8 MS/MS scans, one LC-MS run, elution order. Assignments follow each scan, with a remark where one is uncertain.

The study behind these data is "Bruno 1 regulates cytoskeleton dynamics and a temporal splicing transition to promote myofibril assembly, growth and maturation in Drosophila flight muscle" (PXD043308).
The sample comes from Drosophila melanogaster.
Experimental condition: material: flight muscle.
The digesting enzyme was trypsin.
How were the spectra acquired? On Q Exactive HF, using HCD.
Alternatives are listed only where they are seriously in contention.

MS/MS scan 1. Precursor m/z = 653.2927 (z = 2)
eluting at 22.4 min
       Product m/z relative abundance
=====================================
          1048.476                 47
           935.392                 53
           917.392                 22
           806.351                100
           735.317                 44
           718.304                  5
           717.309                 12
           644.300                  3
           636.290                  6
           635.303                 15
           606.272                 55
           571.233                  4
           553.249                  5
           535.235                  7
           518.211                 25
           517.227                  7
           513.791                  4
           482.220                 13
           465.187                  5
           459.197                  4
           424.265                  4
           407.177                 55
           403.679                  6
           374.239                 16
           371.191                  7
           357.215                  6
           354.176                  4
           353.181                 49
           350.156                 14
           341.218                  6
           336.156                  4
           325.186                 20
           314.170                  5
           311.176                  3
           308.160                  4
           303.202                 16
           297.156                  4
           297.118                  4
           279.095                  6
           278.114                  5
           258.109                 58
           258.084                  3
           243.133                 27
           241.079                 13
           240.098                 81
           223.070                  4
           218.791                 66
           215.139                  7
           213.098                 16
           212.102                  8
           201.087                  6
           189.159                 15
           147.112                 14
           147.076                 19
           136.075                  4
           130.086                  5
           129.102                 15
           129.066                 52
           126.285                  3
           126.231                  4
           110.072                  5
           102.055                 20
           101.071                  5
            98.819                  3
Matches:
1) EQLEAEAQGHH(+57.02), probability 0.75
2) other, probability 0.25
Fragment assignments:
101.07,immonium Q
102.06,a1
110.07,immonium H
201.09,EA internal
213.10,y1
215.14,LE-CO internal
240.10,b2-H2O
241.08,b2-NH3
243.13,LE internal
258.11,b2
314.17,LEA internal
350.16,y2
353.18,b3-H2O
371.19,b3
403.68,y7²⁺
407.18,y3
459.20,y8-H2O²⁺
482.22,b4-H2O
517.23,y4-H2O
518.21,y4-NH3
535.24,y4
606.27,y5
717.31,y6-H2O
735.32,y6
806.35,y7
935.39,y8
1048.48,y9

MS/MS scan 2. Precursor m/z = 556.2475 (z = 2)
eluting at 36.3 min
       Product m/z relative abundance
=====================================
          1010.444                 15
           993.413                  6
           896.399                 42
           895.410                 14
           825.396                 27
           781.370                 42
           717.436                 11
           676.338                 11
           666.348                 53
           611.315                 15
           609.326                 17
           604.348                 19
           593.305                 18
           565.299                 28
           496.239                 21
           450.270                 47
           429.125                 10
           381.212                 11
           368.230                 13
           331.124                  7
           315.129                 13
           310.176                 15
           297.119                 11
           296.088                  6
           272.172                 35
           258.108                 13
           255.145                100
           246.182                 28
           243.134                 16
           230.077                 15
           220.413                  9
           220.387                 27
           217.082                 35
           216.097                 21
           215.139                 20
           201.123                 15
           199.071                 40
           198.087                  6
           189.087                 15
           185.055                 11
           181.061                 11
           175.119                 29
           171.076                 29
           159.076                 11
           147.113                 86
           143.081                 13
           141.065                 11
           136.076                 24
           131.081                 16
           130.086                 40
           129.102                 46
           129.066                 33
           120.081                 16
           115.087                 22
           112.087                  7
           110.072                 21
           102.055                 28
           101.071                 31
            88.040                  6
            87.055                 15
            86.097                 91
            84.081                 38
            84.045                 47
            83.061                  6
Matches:
1) TNN(+0.98)DTDGFVK, probability 0.90
2) TN(+0.98)NDTDGFVK, probability 0.05
Same sequence; the site is what is uncertain.
Theoretical neutral mass: 1110.4829 Da | Explained intensity: 38% | Cleavages seen: 8 of 9 | From protein: Dihydrolipoyl dehydrogenase (Dld, Q9VVL7) | Position in protein: 426-435 | Organism: Drosophila melanogaster
Fragment assignments for the leading candidate:
84.08,immonium K-NH3
87.06,immonium N
88.04,immonium D
120.08,immonium F
129.10,y1-H2O
130.09,y1-NH3
147.11,y1
198.09,b2-H2O
199.07,b2-NH3
216.10,b2
246.18,y2
331.12,b3
429.13,b4-NH3
450.27,y4
565.30,y5
666.35,y6
781.37,y7
896.40,y8
993.41,y9-NH3
1010.44,y9

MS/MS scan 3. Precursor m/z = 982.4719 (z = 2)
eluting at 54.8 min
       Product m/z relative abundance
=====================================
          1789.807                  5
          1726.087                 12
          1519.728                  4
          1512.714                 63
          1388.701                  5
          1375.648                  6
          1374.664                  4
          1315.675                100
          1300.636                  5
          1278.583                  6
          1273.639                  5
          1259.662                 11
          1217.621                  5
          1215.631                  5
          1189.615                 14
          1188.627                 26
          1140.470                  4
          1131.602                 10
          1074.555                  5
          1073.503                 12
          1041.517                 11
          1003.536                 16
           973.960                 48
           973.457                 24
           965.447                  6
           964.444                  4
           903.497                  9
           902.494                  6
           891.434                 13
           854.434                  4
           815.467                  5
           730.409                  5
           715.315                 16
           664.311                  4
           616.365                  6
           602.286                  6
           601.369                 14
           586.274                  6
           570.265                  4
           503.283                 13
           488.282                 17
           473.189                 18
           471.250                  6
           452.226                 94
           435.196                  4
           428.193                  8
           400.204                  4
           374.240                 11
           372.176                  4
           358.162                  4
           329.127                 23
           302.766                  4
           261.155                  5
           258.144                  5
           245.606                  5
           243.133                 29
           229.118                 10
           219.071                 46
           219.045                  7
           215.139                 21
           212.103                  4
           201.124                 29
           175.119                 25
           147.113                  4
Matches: no reliable match

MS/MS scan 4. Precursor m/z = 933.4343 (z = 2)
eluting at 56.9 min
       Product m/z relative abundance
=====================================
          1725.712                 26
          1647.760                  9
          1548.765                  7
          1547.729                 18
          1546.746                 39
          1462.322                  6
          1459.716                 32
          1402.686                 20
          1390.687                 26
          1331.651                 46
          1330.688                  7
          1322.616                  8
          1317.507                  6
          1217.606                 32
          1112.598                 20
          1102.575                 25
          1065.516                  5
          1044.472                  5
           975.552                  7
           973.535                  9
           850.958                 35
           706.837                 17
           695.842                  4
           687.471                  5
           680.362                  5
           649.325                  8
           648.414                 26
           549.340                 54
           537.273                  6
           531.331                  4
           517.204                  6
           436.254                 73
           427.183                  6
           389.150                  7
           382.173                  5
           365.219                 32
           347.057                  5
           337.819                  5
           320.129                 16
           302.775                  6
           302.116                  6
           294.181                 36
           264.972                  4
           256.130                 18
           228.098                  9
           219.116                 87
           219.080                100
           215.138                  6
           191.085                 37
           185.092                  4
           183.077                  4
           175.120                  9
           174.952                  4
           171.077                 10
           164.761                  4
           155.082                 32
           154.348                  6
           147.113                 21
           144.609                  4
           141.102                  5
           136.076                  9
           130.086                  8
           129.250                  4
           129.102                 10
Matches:
1) M(+15.99)ATSGANDED(-18.01)EVVIAAFK, probability 0.65
2) M(+15.99)ATSGANDEDE(-18.01)VVIAAFK, probability 0.20
3) other, probability 0.15
Same sequence; the site is what is uncertain.
Fragment assignments for the leading candidate:
129.10,y1-H2O
130.09,y1-NH3
147.11,y1
155.08,b2-CH4SO
191.09,a2
219.08,b2
256.13,b3-CH4SO
294.18,y2
302.12,b3-H2O
320.13,b3
365.22,y3
389.15,b4-H2O
436.25,y4
517.20,b6-H2O
549.34,y5
648.41,y6
973.54,y9
1102.58,y10
1217.61,y11
1317.51,b13
1331.65,y12
1402.69,y13
1459.72,y14
1546.75,y15

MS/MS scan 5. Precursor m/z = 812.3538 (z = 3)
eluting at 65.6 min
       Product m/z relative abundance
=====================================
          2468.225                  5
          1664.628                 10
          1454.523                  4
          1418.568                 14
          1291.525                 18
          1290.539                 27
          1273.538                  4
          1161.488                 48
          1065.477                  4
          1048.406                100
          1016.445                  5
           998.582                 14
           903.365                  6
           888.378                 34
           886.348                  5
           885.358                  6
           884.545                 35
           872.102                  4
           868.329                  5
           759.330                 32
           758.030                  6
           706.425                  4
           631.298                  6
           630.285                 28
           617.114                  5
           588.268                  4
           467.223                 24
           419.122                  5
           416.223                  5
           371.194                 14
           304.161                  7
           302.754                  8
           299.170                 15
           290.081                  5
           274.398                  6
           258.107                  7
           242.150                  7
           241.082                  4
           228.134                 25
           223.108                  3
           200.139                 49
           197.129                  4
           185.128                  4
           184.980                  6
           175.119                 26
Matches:
1) NLSDASEGELQEIC(+57.02)EEYYER via the M+1 peak, probability 0.99
Theoretical neutral mass: 2433.0278 Da | Explained intensity: 73% | Cleavages seen: 13 of 19 | From protein: Troponin I (wupA, P36188) | Position in protein: 144-163 | Organism: Drosophila melanogaster
Fragment assignments:
175.12,y1
200.14,a2
228.13,b2
242.15,LQ internal
258.11,QE internal
290.08,C(+57.02)E internal
304.16,y2
371.19,ELQ internal
419.12,C(+57.02)EE internal
467.22,y3
588.27,b6
630.29,y4
759.33,y5
885.36,b9-H2O
886.35,b9-NH3
888.38,y6
903.37,b9
1016.45,b10
1048.41,y7
1161.49,y8
1273.54,b12
1290.54,y9
1418.57,y10

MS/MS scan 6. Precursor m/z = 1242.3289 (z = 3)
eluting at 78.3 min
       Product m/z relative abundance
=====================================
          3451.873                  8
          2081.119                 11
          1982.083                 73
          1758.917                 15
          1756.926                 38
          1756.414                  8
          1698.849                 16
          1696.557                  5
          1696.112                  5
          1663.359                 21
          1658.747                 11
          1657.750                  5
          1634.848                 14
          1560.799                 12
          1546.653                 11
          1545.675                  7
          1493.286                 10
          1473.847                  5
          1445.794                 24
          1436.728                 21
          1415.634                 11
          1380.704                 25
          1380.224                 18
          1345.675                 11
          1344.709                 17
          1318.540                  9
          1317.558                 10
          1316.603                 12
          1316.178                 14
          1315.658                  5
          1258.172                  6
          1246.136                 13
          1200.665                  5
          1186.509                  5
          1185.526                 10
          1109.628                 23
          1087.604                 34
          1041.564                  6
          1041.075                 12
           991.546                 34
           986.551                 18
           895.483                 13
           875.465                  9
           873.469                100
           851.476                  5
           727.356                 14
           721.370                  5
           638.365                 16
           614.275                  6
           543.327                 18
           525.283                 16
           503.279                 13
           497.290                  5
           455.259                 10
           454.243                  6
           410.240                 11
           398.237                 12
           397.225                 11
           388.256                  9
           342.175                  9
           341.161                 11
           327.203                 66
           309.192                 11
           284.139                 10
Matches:
1) NVLAGPWLIEDDTAFVPKPVDTTGVTLPSSVDQIK via the M+2 peak, probability 0.99
Theoretical neutral mass: 3721.9455 Da | Explained intensity: 64% | Cleavages seen: 19 of 34 | From protein: Ryanodine receptor (RyR, Q24498) | Position in protein: 840-874 | Organism: Drosophila melanogaster
Fragment assignments:
284.14,PW internal
309.19,b3-H2O
327.20,b3
341.16,GPW internal
388.26,y3
397.23,PWL internal
398.24,b4
454.24,GPWL internal
455.26,b5
503.28,y4
614.28,PSSVDQ internal
721.37,b7-NH3
851.48,b8
873.47,y8
986.55,y9
991.55,y19²⁺
1041.08,y20²⁺
1087.60,y10
1200.67,y23²⁺
1258.17,y24²⁺
1315.66,y25²⁺
1380.22,y26²⁺
1436.73,y27²⁺
1445.79,y14
1493.29,y28²⁺
1560.80,y15
1634.85,y30²⁺
1663.36,y31²⁺
1698.85,y32²⁺
1756.93,y17
1982.08,y19
2081.12,y20

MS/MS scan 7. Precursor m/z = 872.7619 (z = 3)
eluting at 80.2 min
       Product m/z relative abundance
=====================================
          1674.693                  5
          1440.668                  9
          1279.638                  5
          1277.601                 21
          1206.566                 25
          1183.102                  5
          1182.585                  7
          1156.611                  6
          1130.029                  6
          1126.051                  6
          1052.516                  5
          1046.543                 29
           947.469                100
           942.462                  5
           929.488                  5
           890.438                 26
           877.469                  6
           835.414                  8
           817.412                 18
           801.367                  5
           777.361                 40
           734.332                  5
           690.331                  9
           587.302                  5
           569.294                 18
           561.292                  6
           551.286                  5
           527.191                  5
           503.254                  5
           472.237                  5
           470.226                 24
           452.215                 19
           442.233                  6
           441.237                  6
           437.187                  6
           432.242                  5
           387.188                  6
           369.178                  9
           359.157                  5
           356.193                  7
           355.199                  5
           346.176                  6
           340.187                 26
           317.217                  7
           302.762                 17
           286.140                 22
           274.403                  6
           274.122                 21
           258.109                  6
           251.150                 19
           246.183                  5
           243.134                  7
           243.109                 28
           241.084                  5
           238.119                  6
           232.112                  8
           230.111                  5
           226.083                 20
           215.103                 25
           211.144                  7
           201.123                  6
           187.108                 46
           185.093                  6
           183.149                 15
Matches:
1) DVATTVFTPLEYAC(+57.02)VGLSEEDAVK via the M+2 peak, probability 0.99
Theoretical neutral mass: 2613.2520 Da | Explained intensity: 65% | Cleavages seen: 17 of 23 | From protein: Thioredoxin reductase 1, mitochondrial (Trxr1, P91938) | Position in protein: 466-489 | Organism: Drosophila melanogaster
Fragment assignments:
183.15,PL-CO internal
187.11,a2
201.12,TV internal
211.14,PL internal
215.10,b2
243.13,LE internal
246.18,y2
286.14,b3
317.22,y3
340.19,PLE internal
346.18,FTP internal
369.18,b4-H2O
387.19,b4
432.24,y4
441.24,TPLE internal
470.23,b5-H2O
561.29,y5
569.29,b6-H2O
587.30,b6
690.33,y6
777.36,y7
817.41,b8-H2O
835.41,b8
890.44,y8
947.47,y9
1046.54,y10
1206.57,y11
1277.60,y12
1440.67,y13

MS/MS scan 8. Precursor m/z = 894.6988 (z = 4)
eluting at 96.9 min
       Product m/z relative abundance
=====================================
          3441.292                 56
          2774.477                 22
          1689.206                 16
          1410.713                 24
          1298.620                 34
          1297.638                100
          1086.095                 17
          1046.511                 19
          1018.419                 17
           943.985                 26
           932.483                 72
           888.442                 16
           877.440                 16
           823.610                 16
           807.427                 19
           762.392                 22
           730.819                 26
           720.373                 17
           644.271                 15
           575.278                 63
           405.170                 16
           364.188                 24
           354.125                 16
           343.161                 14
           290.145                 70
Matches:
1) EGVNFSHDMWTVGLITYVLLGGHNPFLGIDDR via the M+3 peak, probability 0.90
Theoretical neutral mass: 3571.7558 Da | Explained intensity: 63% | Cleavages seen: 10 of 31 | From protein: Protein Obscurin (Obsc, A8DYP0) | Position in protein: 3357-3388 | Organism: Drosophila melanogaster
Fragment assignments:
290.15,y2
364.19,TYV internal
405.17,y3
575.28,y5
644.27,b11-NH3²⁺
730.82,b13²⁺
762.39,y14²⁺
932.48,y8
943.99,y17²⁺
1046.51,y9
1297.64,y12
1410.71,y13